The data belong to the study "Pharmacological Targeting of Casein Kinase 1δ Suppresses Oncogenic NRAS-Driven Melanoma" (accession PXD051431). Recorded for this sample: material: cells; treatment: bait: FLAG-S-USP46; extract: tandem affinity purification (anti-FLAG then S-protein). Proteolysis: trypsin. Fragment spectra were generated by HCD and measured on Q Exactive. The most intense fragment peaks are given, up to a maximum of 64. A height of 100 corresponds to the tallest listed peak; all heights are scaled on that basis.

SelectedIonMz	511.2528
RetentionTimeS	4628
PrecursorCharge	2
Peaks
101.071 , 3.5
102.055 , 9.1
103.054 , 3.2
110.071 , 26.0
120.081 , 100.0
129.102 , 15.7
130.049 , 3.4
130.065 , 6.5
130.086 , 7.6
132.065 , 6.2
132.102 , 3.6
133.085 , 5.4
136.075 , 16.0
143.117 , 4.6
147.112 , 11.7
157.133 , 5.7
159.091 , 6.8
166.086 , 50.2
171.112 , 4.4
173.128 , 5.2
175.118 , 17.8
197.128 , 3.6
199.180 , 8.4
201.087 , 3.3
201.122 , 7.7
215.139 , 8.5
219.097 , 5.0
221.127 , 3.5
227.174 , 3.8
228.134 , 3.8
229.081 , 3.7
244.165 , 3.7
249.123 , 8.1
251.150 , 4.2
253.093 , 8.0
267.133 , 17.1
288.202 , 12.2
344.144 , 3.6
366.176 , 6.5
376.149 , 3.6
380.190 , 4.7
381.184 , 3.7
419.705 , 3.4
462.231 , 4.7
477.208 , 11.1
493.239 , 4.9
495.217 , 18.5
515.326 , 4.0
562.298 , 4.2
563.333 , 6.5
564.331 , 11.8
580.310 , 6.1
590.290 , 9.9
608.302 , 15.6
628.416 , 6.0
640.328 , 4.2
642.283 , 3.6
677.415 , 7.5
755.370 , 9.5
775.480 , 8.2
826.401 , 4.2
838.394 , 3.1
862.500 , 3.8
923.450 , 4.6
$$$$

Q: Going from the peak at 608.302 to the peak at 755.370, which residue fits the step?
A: The interval measures 147.068 and matches phenylalanine (F), residue mass 147.068.

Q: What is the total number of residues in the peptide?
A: 8 residues long.

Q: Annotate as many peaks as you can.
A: a1 102.055, H immonium 110.071, F immonium 120.081, y1 166.086, a2 215.139, y2-H2O 249.123, int LH 251.150, int HD 253.093, y2 267.133, int LHD 366.176, b3 380.190, y6-H2O^2+ 381.184, b7-H2O^2+ 419.705, b4-H2O 477.208, b4 495.217, a5 580.310, b5-H2O 590.290, b5 608.302, b6 755.370

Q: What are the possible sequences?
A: ELHDIFTF (confident)

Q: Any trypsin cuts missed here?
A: No missed sites.

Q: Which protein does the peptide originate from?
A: Syntaxin-4 (STX4, Q12846), residues 219 to 226.

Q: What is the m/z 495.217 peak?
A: Assignment for m/z 495.217: b4, i.e. the first 4 residues (ELHD), charge 1+.